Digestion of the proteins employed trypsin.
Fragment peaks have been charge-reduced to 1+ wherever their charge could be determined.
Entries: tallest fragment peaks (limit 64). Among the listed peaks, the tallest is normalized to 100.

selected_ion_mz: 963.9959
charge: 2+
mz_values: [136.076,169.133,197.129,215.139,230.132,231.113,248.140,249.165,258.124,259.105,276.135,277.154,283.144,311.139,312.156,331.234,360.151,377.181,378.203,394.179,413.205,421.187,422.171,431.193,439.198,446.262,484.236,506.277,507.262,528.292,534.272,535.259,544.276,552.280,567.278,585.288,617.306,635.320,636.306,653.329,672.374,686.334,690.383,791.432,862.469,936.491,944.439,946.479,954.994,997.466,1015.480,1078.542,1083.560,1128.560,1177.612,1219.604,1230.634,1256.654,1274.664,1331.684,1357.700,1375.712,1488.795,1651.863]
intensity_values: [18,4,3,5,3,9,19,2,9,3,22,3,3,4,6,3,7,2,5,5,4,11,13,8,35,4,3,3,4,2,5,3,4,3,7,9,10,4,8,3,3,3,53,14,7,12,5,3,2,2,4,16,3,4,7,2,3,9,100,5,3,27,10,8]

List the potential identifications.
QFYLTPVDTATPFDALK (99%)

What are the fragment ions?
331.23 -> y3, 446.26 -> y4, 690.38 -> y6, 791.43 -> y7, 862.47 -> y8, 1078.54 -> y10, 1177.61 -> y11, 1274.66 -> y12, 1375.71 -> y13, 1488.80 -> y14, 1651.86 -> y15, 276.14 -> b2, 439.20 -> b3, 552.28 -> b4, 653.33 -> b5, 672.37 -> y6-18, 1256.65 -> y12-18, 1357.70 -> y13-18, 258.12 -> b2-18, 259.11 -> b2-17, 421.19 -> b3-18, 422.17 -> b3-17, 534.27 -> b4-18, 535.26 -> b4-17, 635.32 -> b5-18, 636.31 -> b5-17, 1219.60 -> b11-18, 248.14 -> a2, 954.99 -> parent-18^2, 169.13 -> internal PV-28, 197.13 -> internal PV, 215.14 -> internal LT, 277.15 -> internal YL, 283.14 -> internal FY-28, 311.14 -> internal FY, 312.16 -> internal PVD, 378.20 -> internal YLT, 413.21 -> internal TPVD, 431.19 -> internal PFDA, 544.28 -> internal PFDAL, 585.29 -> internal PVDTAT, 136.08 -> imm(Y)

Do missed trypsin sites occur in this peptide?
None present.

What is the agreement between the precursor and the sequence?
The m/z should be 963.9960 in theory, so the error is -0.1 ppm.

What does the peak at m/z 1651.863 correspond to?
Identity of m/z 1651.863: y15 - the last 15 residues (YLTPVDTATPFDALK), charge 1+.